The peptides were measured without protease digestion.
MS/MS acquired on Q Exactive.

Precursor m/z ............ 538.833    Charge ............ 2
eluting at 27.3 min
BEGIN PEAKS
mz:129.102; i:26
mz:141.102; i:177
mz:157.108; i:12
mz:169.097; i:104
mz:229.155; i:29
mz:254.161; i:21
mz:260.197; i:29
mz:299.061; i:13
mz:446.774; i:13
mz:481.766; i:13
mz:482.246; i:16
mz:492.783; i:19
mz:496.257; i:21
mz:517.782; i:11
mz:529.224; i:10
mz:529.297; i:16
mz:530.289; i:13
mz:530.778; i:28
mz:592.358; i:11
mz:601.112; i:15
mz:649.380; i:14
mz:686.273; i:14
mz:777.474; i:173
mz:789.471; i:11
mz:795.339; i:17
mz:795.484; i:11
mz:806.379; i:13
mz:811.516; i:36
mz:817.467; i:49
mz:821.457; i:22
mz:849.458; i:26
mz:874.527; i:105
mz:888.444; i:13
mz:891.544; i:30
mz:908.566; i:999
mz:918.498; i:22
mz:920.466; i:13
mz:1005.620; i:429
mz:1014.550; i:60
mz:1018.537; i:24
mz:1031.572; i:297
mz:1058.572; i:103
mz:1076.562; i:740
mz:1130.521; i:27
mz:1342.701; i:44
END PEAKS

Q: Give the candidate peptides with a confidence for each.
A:
1) APPGRLPQKL (prob. 0.99)

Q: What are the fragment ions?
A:
  141.102 a2
  169.097 b2
  260.197 y2
  592.358 b6
  649.380 int(PGRLPQ)
  789.471 a8
  811.516 y7
  817.467 b8
  891.544 y8-NH3
  908.566 y8
  1005.620 y9

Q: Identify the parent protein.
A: Axin-1 (AXIN1, O15169), residues 262 to 271.

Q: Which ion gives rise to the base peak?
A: What appears at m/z 908.566 is y8, namely the last 8 residues (PGRLPQKL), charge 1+.

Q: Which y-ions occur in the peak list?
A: y2, y7, y8 and y9.

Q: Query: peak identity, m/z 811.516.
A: Peak m/z 811.516 -> y7: the last 7 residues (GRLPQKL), charge 1+.